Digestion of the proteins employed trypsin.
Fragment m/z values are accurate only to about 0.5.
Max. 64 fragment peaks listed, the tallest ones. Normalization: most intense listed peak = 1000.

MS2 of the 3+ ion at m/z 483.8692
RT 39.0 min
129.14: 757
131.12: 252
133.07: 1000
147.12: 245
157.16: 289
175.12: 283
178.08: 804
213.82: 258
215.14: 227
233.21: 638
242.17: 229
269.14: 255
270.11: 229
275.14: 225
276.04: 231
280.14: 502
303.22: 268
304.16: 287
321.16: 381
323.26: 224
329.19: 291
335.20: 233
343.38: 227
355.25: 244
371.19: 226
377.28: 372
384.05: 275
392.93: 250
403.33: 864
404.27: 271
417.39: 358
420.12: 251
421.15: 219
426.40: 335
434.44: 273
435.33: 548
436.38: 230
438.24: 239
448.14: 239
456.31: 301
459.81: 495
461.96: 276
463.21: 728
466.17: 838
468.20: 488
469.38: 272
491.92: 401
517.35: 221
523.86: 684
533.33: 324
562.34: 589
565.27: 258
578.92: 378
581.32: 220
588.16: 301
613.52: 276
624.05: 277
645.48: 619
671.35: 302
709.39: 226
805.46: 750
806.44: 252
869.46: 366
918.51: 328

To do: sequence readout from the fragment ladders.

Precursor record: m/z 483.8692 | charge 3+ | neutral mass 1448.586 Da.

y-ion series, C-terminus onward, starting at 19.018 (water plus a proton):
y1 147.12: +128.10 = K/Q
y2 303.22: +156.10 = R
y3 463.21: +159.99 = C(+57.02)
y4 562.34: +99.13 = V
y5 709.39: +147.05 = possibly F, or M(+15.99)
y6 869.46: +160.07 = C(+57.02)
Remainder from the last y ion to MH+: 580.13 = a gap that this step does not resolve

With a proton (1.007) as the starting point, the b ladder from the N-terminus reads:
b2 321.16: +320.15 = possibly C(+57.02) + C(+57.02)
b3 468.20: +147.04 = F
b4 581.32: +113.12 = L/I

These singly charged ions give only part of the sequence: [gap 320.15]FLC[Carbamidomethyl][gap 147.05]VC[Carbamidomethyl]R(K/Q). L = Leu or Ile.

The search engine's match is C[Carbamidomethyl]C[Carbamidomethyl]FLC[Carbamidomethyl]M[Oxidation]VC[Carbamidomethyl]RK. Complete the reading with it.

C[Carbamidomethyl]C[Carbamidomethyl] accounts for the 320.15 gap (calc. 320.061).
M[Oxidation] accounts for the 147.05 gap (calc. 147.035).
The whole peptide comes to 1448.586 Da, against 1448.586 measured.

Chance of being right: 99%
Assignments:
ion	m/z
y1-H2O	129.14
a1	133.07
y1	147.12
y2	303.22
b2	321.16
y5^2	355.25
b5^2	371.19
y8^3	377.28
y6^2	435.33
y3	463.21
b3	468.20
y7^2	491.92
y4	562.34
y8^2 or b8-H2O^2	565.27
b4	581.32
y9^2	645.48
y5	709.39
y6	869.46